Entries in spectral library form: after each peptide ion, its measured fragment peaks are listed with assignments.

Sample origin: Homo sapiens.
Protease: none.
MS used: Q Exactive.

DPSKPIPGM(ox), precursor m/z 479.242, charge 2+
123.57 61
129.10 196
136.06 55
136.08 54
149.03 46
152.06 73
159.08 75 y2-64
166.05 406 y1
185.09 215 a2
195.08 55 b2-18
199.11 56
213.09 99 b2
216.13 50 SK internal
223.07 206 y2
235.12 117
245.10 59
256.13 136 y3-64
265.10 98
300.12 100 b3
313.19 57 PSK internal
320.13 999 y3
327.71 46
330.19 52
332.13 72
360.20 46
369.70 49
428.22 110 b4
447.24 54 p-64^2+
494.25 146
505.32 70
523.32 67 PSKPI internal
525.20 219
527.21 124
530.27 97 y5
610.36 101
620.34 81 b6-18
638.35 284 b6
658.36 127 y6
745.39 366 y7
792.43 104 b8
Reliability: 99%

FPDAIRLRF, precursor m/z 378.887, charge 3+
120.08 374
121.08 13
123.08 15
136.08 220
139.07 12
169.09 19
207.11 12
213.09 20 PD internal
235.14 426
251.10 12
256.63 11
263.14 161
279.10 120
280.84 12
307.71 18
325.16 25
331.16 11
332.26 12
345.22 13
360.20 15
435.27 26 y3
454.78 29
485.28 11 b8^2+
492.29 35
512.26 53
574.35 35 y4-17
605.38 12
628.42 117
656.42 14
687.43 28 y5-17
743.45 125
758.47 47 y6-17
761.48 71
775.49 362 y6
822.49 40
840.50 368
873.50 90 y7-17
890.52 350 y7
970.55 69 y8-17
987.57 999 y8
Reliability: 99%